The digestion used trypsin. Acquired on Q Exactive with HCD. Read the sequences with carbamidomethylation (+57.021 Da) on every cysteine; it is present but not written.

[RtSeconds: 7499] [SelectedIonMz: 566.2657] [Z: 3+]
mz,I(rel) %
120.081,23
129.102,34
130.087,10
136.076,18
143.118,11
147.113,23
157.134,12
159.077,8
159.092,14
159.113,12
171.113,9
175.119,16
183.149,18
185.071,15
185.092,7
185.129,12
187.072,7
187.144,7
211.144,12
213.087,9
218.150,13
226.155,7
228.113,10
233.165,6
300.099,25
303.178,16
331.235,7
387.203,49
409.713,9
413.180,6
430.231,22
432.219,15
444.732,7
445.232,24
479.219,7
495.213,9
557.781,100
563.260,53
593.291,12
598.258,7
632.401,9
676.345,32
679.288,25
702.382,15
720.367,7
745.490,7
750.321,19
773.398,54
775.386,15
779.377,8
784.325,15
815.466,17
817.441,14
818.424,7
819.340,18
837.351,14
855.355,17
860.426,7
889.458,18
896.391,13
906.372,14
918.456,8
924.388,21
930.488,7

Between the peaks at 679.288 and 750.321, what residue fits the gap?
Between the peaks lies a gap of 71.033, matching alanine (A), for which the residue mass is 71.037.

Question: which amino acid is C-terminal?
Arginine, R.

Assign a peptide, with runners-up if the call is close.
MRFEDASSPLMEQR (prob. 0.99)

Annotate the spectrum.
y6 773.398
y4 563.260
y6 2+ 387.203
y5 676.345
b5 679.288
immonium F 120.081
b8 924.388
b6 750.321
b7-H2O 819.340
y1 175.119
y2 303.178
y3 432.219
b7 837.351
b8-H2O 906.372
a8 896.391
y7 860.426

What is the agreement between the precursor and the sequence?
Calc. m/z 566.2642, error +2.6 ppm.

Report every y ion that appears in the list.
y1, y2, y3, y4, y5, y6 and y7.

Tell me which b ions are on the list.
b5, b6, b7 and b8.